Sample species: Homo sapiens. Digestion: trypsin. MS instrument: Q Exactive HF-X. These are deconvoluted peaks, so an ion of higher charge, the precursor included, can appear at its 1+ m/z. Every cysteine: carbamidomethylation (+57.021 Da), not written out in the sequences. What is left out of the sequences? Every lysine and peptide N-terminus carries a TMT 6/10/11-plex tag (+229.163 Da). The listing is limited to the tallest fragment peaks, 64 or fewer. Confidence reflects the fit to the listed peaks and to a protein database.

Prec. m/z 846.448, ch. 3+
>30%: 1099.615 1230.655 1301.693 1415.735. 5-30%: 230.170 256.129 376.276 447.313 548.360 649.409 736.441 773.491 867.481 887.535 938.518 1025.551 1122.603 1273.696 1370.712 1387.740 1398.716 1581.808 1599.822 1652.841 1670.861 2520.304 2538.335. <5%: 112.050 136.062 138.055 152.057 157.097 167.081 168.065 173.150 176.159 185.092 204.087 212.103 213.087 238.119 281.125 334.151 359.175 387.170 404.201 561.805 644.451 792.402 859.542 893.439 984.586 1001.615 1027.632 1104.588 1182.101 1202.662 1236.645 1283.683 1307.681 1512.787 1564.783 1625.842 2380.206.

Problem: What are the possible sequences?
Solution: {"GKENPDMANPSAMSTTAK": "very strong"}

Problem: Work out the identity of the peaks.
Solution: 157.097 = internal PS-CO, 167.081 = internal PS-H2O, 185.092 = internal PS, 212.103 = internal NP, 213.087 = internal PD, 230.170 = intact tag, 238.119 = internal PSA-H2O, 256.129 = internal PSA, 376.276 = y1+, 387.170 = internal PSAM, 447.313 = y2+, 548.360 = y3+, 561.805 = y9++, 644.451 = b2+, 649.409 = y4+, 736.441 = y5+, 773.491 = b3+, 859.542 = a4+, 867.481 = y6+, 887.535 = b4+, 938.518 = y7+, 984.586 = b5+, 1025.551 = y8+, 1099.615 = b6+, 1104.588 = y9-H2O+, 1122.603 = y9+, 1202.662 = a7+, 1230.655 = b7+, 1236.645 = y10+, 1273.696 = a8+, 1283.683 = b8-H2O+, 1301.693 = b8+, 1307.681 = y11+, 1387.740 = a9+, 1398.716 = b9-NH3+, 1415.735 = b9+, 1512.787 = b10+, 1581.808 = b11-H2O+, 1599.822 = b11+, 1652.841 = b12-H2O+, 1670.861 = b12+

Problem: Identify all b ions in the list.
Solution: b2, b3, b4, b5, b6, b7, b8, b9, b10, b11 and b12.

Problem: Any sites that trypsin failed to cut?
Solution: 1, after K2.

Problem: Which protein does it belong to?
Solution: Sterile alpha motif domain-containing protein 9 (SAMD9, Q5K651), residues 116 to 133.